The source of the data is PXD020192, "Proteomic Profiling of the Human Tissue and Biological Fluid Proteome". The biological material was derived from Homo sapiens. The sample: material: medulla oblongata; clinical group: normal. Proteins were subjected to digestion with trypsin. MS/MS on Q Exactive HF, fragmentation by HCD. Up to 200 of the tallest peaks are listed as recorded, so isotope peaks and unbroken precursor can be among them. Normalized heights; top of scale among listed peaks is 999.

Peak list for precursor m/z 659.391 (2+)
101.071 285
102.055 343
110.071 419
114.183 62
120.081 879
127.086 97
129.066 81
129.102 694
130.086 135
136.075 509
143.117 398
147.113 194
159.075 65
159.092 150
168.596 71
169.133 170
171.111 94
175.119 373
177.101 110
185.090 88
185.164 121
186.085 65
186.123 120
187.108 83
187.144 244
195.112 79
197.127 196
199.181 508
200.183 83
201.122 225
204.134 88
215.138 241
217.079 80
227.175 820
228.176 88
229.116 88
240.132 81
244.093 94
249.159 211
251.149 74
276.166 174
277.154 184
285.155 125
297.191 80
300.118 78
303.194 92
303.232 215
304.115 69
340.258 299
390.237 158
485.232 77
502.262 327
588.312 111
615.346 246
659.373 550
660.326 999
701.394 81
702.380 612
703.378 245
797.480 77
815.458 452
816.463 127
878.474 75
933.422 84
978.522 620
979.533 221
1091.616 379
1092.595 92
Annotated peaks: [(175.119, "y1"), (276.166, "y2"), (502.262, "y4"), (615.346, "y5"), (702.380, "y6"), (815.458, "y7"), (978.522, "y8"), (1091.616, "y9"), (227.175, "b2"), (340.258, "b3"), (485.232, "y4-NH3"), (199.181, "a2"), (201.122, "internal LS"), (249.159, "internal LY-CO"), (277.154, "internal LY"), (390.237, "internal LLY"), (102.055, "immonium E"), (136.075, "immonium Y"), (200.183, "a2 13C"), (228.176, "b2 13C"), (703.378, "y6 13C"), (816.463, "y7 13C"), (979.533, "y8 13C")]
Proposed sequence: LLLYLSLPETR
Estimated confidence: near certain, 99%
Mods: none
Chemical formula: C62H104N14O17
Explained intensity: 47%
Cleavages seen: 8 of 10
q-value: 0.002
From protein: Alpha-1-syntrophin (SNTA1, Q13424)
Position in protein: 321-331
Taxon: Homo sapiens
Observed mass: 1316.767 Da
Peptide ends: one end was not made by the enzyme
Order taken from the database: P8-E9